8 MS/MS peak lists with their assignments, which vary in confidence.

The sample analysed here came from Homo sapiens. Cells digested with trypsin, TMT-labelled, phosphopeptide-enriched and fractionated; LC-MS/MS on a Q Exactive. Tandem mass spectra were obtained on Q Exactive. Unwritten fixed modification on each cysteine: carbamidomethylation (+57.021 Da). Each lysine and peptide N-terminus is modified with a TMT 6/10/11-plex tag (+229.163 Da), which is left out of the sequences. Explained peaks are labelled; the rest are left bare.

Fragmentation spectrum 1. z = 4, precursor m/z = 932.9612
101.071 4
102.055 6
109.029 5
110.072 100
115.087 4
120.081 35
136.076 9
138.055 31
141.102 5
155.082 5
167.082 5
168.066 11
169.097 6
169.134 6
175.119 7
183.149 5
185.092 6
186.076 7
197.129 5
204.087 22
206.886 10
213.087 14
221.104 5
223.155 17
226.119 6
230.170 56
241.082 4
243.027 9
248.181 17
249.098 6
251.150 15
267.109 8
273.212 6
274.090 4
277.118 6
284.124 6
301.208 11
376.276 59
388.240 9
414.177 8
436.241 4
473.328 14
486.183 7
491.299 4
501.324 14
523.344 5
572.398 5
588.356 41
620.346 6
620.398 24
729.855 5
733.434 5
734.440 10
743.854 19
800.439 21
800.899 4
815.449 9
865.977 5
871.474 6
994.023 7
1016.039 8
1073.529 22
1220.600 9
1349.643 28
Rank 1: no confident match

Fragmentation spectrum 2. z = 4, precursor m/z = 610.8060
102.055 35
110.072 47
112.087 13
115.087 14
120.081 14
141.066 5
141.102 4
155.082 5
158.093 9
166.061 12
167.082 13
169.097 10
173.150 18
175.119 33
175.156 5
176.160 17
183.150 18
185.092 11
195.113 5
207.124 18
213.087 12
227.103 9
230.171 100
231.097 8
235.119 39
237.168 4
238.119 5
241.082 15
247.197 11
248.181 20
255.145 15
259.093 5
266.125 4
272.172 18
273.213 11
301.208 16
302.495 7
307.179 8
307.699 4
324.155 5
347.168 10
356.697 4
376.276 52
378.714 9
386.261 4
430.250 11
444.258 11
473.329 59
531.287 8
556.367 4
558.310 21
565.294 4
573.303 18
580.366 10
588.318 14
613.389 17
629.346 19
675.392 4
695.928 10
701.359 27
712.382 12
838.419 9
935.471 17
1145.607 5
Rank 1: no confident match

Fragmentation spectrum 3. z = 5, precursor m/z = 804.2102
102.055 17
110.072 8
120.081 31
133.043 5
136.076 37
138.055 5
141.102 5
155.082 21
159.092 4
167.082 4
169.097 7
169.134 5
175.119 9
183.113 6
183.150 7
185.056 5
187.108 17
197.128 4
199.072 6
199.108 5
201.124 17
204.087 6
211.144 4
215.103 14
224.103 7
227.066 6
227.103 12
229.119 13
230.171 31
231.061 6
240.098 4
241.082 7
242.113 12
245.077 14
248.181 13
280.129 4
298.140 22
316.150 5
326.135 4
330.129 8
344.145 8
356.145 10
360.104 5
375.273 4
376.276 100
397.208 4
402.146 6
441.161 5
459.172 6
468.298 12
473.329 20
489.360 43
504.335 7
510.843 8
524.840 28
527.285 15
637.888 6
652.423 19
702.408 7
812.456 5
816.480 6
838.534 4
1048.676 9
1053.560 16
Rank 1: no peptide assigned

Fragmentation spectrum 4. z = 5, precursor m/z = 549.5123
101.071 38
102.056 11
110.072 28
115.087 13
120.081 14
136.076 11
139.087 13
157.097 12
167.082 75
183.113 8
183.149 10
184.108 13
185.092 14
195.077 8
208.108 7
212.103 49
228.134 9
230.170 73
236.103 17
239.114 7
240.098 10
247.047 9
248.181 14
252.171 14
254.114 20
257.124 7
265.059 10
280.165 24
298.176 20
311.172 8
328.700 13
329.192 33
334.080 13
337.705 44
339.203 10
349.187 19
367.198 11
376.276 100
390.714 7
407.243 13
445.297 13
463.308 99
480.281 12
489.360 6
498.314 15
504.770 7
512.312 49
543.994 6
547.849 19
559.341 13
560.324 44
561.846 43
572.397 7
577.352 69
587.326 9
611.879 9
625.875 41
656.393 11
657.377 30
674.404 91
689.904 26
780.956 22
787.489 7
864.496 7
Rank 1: no reliable match

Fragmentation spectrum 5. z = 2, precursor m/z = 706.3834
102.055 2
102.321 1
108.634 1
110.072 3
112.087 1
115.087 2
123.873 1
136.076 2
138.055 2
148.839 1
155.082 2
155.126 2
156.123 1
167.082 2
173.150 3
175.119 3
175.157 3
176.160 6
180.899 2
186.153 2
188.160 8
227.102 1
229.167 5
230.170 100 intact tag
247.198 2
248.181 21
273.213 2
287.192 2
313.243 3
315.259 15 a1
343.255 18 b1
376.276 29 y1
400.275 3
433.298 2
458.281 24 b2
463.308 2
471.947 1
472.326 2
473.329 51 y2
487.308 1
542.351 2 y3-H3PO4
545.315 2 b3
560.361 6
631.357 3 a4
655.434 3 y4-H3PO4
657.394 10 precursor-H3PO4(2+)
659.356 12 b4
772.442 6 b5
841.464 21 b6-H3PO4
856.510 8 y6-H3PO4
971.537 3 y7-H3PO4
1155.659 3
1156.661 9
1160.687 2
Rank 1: IDSNIS(ph)PK, fairly high

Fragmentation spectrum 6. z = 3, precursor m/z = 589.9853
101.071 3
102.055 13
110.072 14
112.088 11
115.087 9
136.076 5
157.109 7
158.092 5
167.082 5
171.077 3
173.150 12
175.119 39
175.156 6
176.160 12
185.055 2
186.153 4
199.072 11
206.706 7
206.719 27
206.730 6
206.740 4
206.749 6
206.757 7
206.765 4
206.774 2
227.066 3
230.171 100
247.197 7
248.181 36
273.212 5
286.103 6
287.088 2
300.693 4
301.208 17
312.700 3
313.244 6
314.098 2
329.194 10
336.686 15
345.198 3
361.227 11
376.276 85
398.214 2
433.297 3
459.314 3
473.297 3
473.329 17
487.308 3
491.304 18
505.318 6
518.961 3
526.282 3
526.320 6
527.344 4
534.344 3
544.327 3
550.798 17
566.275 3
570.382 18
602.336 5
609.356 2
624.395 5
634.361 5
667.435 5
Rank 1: no reliable match

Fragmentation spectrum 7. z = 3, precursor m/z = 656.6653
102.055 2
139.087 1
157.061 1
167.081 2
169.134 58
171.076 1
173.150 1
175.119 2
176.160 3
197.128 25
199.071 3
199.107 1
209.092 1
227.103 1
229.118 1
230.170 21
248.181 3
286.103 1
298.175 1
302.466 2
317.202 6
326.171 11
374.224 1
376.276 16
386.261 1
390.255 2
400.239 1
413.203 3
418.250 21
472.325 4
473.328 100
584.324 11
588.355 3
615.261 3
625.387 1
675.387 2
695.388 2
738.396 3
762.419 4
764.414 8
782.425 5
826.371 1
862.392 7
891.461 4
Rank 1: unknown

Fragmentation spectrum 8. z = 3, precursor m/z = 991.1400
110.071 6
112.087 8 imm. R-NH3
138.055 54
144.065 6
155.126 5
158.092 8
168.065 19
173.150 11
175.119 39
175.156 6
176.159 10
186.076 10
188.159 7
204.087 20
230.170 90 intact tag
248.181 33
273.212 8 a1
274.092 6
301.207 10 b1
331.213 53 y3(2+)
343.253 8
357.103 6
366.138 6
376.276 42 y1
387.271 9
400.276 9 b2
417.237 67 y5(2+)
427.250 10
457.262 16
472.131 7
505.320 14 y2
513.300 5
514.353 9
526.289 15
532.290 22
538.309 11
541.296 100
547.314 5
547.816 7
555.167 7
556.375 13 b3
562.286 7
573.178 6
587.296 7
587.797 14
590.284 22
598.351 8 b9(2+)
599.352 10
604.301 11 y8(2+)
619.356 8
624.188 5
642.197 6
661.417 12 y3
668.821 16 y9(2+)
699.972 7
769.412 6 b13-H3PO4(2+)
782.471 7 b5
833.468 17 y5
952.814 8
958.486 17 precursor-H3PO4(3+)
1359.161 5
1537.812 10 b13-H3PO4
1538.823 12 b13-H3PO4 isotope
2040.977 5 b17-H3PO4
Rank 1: AVRPEVNTVAS(ph)SDEVCDGDREK, low / AVRPEVNTVASS(ph)DEVCDGDREK, low / AVRPEVNT(ph)VASSDEVCDGDREK, very low